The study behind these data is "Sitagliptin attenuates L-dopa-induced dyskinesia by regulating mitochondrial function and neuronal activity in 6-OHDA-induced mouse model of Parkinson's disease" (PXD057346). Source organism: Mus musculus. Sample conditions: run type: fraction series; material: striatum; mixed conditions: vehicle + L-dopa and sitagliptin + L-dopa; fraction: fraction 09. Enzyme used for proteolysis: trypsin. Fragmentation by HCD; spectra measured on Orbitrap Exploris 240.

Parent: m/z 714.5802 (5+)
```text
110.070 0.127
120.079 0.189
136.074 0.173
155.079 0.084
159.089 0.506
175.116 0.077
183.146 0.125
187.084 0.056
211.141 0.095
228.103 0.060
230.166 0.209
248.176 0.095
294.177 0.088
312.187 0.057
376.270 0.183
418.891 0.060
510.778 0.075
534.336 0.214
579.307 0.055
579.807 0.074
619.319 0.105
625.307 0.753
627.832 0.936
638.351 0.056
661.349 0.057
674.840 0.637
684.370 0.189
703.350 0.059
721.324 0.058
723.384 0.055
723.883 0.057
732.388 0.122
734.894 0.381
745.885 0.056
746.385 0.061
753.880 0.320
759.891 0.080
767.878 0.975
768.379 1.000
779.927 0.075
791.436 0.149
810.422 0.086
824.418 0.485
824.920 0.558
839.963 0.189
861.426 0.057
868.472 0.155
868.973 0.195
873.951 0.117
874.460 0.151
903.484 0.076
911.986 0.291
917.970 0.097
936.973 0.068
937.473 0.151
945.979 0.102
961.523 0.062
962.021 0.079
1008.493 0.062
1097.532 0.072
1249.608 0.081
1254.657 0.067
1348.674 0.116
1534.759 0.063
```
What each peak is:
ion	m/z
imm(H)	110.07
imm(F)	120.08
internal GP	155.08
imm(W)	159.09
internal PL-CO	183.15
internal PL	211.14
tag ion	230.17
internal PLT-H2O	294.18
internal PLT	312.19
y1	376.27
y9+++	418.89
y7++	510.78
y3	534.34
y8++	579.31
y8++ isotope	579.81
y9-NH3++	619.32
b8++	625.31
y9++	627.83
b9++	674.84
y10++	684.37
internal PHTRND	721.32
y11++	734.89
b10++	767.88
b10++ isotope	768.38
y12++	791.44
b11++	824.42
b11++ isotope	824.92
y13++	839.96
y14++	868.47
y14++ isotope	868.97
b12++	873.95
b12++ isotope	874.46
y15++	911.99
b14-H2O++	936.97
b14-NH3++	937.47
b14++	945.98
y16++	961.52
y16++ isotope	962.02
b8	1249.61
y9	1254.66
b9	1348.67
b10	1534.76
Proposed peptide: [TMT6plex]-ELTERFEDVWIVSGPLTLPHTRNDGTK[TMT6plex] [very strong, 99%]
Elemental formula: C154[13C]8H256N40[15N]2O48
Monoisotopic mass: 3567.9091 Da
Share of listed intensity explained: 84%
Bond coverage: 15 of 26
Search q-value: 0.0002
From protein: Nuclease EXOG, mitochondrial (Exog, Q8C163)
Taxon: Mus musculus
Residues whose order the peaks leave open: E1-D8, T21-D24, G25-T26